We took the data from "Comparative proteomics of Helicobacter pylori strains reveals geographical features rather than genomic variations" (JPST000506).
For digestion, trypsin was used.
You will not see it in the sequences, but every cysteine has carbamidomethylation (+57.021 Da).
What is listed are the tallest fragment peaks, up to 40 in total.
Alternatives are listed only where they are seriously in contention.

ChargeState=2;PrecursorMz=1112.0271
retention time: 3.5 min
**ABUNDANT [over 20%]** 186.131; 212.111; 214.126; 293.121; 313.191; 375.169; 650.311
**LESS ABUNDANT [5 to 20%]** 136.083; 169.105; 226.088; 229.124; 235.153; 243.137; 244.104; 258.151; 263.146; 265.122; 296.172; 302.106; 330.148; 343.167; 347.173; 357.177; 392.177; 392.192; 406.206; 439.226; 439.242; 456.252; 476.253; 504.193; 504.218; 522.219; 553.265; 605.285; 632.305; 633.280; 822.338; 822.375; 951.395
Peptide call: NVVYEIENVLVEGDPNYEK (0.99)
PTMs: none
Chemical formula: C99H151N23O35
Theoretical neutral mass: 2222.0743 Da
Cleavages seen: 9 of 18
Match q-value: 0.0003
From protein: DNA-directed RNA polymerase subunit alpha (rpoA, Q9ZJT5)
Precursor neutral mass: 2222.040 Da
Fragment annotation: 650.311 y5; 186.131 a2; 214.126 b2; 313.191 b3; 375.169 int. PNY; 439.226 y3; 343.167 int. ENV; 504.218 int. PNYE; 633.280 y5-NH3; 456.252 int. IENV; 553.265 y4; 258.151 y2-H2O; 632.305 y5-H2O; 406.206 int. YEI; 951.395 y8; 357.177 int. IEN; 476.253 b4; 296.172 b3-NH3; 605.285 b5; 229.124 int. VE; 243.137 int. EI; 822.375 y7